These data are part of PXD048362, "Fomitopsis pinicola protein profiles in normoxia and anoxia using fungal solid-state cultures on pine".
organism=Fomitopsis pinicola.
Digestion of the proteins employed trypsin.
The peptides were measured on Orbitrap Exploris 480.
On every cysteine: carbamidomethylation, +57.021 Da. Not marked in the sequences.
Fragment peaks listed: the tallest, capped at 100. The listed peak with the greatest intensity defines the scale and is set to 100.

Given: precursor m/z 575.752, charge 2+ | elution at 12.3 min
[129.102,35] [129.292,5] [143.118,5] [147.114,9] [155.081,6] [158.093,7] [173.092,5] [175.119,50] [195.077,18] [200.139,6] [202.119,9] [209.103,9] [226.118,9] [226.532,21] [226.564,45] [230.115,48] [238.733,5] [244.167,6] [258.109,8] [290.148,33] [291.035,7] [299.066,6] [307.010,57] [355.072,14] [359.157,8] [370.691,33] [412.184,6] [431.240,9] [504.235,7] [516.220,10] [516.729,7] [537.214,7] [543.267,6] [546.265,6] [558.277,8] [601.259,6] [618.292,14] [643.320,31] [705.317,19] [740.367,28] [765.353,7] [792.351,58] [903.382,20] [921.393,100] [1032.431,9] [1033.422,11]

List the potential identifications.
#1 TQESSNVDDR	firm, 99%

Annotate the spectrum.
- y1, 175.12
- y2, 290.15
- y5, 618.29
- y6, 705.32
- y7, 792.35
- y8, 921.39
- b2, 230.12
- b3, 359.16
- y1-NH3, 158.09
- y5-NH3, 601.26
- y8-H2O, 903.38
- y9-NH3, 1032.43
- y9-H2O++, 516.22
- a2, 202.12
- QE internal, 258.11

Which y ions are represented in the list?
y1, y2, y5, y6, y7 and y8.